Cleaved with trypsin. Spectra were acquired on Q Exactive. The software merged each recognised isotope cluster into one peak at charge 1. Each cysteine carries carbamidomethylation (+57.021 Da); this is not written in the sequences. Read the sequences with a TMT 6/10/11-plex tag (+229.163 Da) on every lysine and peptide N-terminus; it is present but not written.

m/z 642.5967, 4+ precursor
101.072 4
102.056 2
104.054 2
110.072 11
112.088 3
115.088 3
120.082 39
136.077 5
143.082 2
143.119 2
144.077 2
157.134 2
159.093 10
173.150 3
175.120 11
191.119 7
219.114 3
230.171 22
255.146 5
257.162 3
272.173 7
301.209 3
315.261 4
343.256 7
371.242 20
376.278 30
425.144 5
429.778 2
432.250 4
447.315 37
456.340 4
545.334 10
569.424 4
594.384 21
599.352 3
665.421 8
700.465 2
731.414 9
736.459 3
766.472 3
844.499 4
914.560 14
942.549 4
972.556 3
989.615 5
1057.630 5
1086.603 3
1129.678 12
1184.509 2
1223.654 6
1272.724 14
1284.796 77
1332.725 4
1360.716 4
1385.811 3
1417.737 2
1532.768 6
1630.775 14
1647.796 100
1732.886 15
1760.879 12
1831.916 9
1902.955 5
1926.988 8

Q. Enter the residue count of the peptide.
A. 19 amino acid residues.

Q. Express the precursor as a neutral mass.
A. That works out to 2566.358 Da: (m/z − 1.00728) × 4.

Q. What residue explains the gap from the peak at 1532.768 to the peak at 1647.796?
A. Taking the difference yields 115.028, in agreement with aspartate (D), residue mass 115.027.

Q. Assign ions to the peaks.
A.
376.278 → y1 +K
447.315 → y2 +A
594.384 → y3 +F
665.421 → y4 +A
736.459 → y5 +A
301.209 → b1 +A
432.250 → b2 +M
545.334 → b3 +L
731.414 → b4 +W
844.499 → b5 +L
972.556 → b6 +Q
1086.603 → b7 +N
1223.654 → b8 +H
1360.716 → b9 +H
1417.737 → b10 +G
1532.768 → b11 +D
1647.796 → b12 +D
1760.879 → b13 +I
1831.916 → b14 +A
1902.955 → b15 +A
1630.775 → b12-NH3
1332.725 → a9
1732.886 → a13
115.088 → internal AA-CO
143.082 → internal AA
191.119 → internal AF-CO
219.114 → internal AF
425.144 → internal HGDD
101.072 → immonium Q
104.054 → immonium M
110.072 → immonium H
120.082 → immonium F
159.093 → immonium W
230.171 → whole tag

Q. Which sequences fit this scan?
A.
1. AMLWLQNHHGDDIAAAFAK	99%

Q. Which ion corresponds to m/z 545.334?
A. Peak m/z 545.334 -> b3: the first 3 residues (AML), charge 1+.